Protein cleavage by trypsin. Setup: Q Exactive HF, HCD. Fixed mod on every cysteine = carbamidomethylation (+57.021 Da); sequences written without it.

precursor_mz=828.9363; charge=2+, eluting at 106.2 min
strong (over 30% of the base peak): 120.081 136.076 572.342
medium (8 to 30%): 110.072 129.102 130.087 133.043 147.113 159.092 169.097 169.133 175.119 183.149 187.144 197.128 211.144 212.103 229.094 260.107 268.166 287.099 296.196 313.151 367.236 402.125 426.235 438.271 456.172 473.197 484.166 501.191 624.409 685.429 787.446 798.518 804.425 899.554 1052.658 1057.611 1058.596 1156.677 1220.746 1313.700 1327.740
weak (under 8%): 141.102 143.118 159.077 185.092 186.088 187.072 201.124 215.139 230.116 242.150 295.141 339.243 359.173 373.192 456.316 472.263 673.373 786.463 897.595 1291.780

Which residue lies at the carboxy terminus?
Lysine, i.e. K.

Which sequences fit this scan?
DGNDVVCVLIPSQIK
Conf.: secure, 99%
Alternatives: none

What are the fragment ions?
ion	m/z
y1-H2O	129.102
y1-NH3	130.087
imm. C(cam)	133.043
y1	147.113
b3	287.099
internal PSQ-H2O	295.141
internal PSQ	313.151
internal VVC	359.173
internal CVL	373.192
b4	402.125
internal IPSQ	426.235
internal VCVL	472.263
a5	473.197
b5-NH3	484.166
b5	501.191
y5	572.342
y6	685.429
y7	798.518
y9	1057.611
y10	1156.677

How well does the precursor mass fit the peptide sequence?
The calculated value is m/z 828.9349, and the resulting error is +1.7 ppm.